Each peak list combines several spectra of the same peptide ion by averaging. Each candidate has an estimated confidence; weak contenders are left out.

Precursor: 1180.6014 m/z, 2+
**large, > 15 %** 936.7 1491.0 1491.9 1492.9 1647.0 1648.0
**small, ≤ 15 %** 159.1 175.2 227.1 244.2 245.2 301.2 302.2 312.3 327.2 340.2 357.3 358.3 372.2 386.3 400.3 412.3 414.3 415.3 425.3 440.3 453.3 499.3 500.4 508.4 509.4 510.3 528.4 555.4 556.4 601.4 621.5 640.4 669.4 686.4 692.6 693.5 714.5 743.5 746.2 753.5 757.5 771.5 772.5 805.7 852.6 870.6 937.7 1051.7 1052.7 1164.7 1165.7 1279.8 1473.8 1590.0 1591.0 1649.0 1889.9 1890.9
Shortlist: {"EDILGWGVPNDIDMIALSFVR": "very strong, 99%"}
Mods: none; Chemical formula: C107H166N26O32S; Calculated monoisotopic mass: 2359.1882 Da; Cleavages seen: 15 of 20
Interpreted peaks: 175.2 y1 | 508.4 y4 | 621.5 y5 | 692.6 y6 | 805.7 y7 | 936.7 y8 | 1051.7 y9 | 1164.7 y10 | 1279.8 y11 | 640.4 y11^2+ | 1491.0 y13 | 746.2 y13^2+ | 1590.0 y14 | 1647.0 y15 | 245.2 b2 | 358.3 b3 | 528.4 b5 | 714.5 b6 | 771.5 b7 | 870.6 b8 | 1473.8 y13-17 | 227.1 b2-18 | 340.2 b3-18 | 453.3 b4-18 | 510.3 b5-18 | 753.5 b7-18 | 852.6 b8-18 | 500.4 a5 | 686.4 a6 | 743.5 a7 | 159.1 imm. W | 509.4 y4 iso1 | 693.5 y6 iso1 | 772.5 b7 iso1 | 937.7 y8 iso1 | 1052.7 y9 iso1 | 1165.7 y10 iso1 | 1491.9 y13 iso1 | 1591.0 y14 iso1 | 1648.0 y15 iso1

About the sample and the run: Source species: Zea mays. These are HCD spectra. Low-resolution MS/MS; allow 0.5 m/z on fragment masses.